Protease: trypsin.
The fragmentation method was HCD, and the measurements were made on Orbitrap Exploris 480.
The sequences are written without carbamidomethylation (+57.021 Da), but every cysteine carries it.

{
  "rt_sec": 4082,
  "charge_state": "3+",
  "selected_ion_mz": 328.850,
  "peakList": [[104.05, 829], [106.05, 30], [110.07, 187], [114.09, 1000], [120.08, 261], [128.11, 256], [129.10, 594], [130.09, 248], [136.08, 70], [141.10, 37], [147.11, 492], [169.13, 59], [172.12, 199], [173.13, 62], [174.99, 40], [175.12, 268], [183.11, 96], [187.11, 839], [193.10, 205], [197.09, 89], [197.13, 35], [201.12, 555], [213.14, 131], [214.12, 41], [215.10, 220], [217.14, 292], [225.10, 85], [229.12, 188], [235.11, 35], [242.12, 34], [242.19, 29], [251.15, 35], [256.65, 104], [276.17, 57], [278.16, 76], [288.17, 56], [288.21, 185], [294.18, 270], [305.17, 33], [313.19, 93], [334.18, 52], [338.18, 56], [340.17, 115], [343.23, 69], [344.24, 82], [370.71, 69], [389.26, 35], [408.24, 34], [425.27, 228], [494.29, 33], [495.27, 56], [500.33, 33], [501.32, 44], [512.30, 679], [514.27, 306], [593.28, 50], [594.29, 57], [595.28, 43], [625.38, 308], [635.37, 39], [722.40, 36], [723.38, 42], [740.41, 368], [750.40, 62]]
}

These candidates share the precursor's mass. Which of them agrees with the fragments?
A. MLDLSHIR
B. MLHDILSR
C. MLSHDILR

A, that is, MLDLSHIR.

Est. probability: 99%
Peaks accounted for: 104.05 imm M; 110.07 imm H; 175.12 y1; 213.14 y3++; 217.14 a2; 256.65 y4++; 288.21 y2; 313.19 y5++; 338.18 int. LSH; 340.17 b6-H2O++; 370.71 y6++; 408.24 y3-NH3; 425.27 y3; 494.29 y4-H2O; 495.27 y4-NH3; 512.30 y4; 625.38 y5; 722.40 y6-H2O; 723.38 y6-NH3; 740.41 y6